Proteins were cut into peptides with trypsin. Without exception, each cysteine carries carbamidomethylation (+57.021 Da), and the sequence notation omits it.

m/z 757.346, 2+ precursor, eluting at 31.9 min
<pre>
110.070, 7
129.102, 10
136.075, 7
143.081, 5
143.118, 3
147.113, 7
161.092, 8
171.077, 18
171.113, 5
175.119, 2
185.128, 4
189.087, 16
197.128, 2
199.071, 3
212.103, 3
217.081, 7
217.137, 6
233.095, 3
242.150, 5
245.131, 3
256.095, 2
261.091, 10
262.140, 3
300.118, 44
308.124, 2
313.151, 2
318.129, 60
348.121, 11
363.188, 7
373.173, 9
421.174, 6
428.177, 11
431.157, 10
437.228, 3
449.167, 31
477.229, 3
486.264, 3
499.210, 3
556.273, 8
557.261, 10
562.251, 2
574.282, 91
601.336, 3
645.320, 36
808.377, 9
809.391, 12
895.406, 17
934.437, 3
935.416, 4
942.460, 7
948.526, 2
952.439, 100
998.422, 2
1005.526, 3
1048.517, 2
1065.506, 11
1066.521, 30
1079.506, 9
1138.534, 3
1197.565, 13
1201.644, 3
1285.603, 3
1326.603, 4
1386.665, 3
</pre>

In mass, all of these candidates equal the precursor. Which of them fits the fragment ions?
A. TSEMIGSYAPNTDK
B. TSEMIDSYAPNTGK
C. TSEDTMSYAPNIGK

(A)
Matching b and y ions: 14 for A, 8 for B and 3 for C.

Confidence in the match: 0.99
Identified fragments:
147.113,y1
262.140,y2
363.188,y3
477.229,y4
574.282,y5
645.320,y6
808.377,y7
895.406,y8
952.439,y9
1065.506,y10
189.087,b2
318.129,b3
449.167,b4
562.251,b5
129.102,y1-H2O
556.273,y5-H2O
557.261,y5-NH3
934.437,y9-H2O
935.416,y9-NH3
171.077,b2-H2O
300.118,b3-H2O
431.157,b4-H2O
161.092,a2
421.174,a4
143.118,int. IG-CO
171.113,int. IG
199.071,int. SE-H2O
212.103,int. PN
217.081,int. SE
217.137,int. MI-CO
233.095,int. EM-CO
245.131,int. MI
261.091,int. EM
308.124,int. GSY
313.151,int. PNT
348.121,int. SEM
428.177,int. PNTD
136.075,imm. Y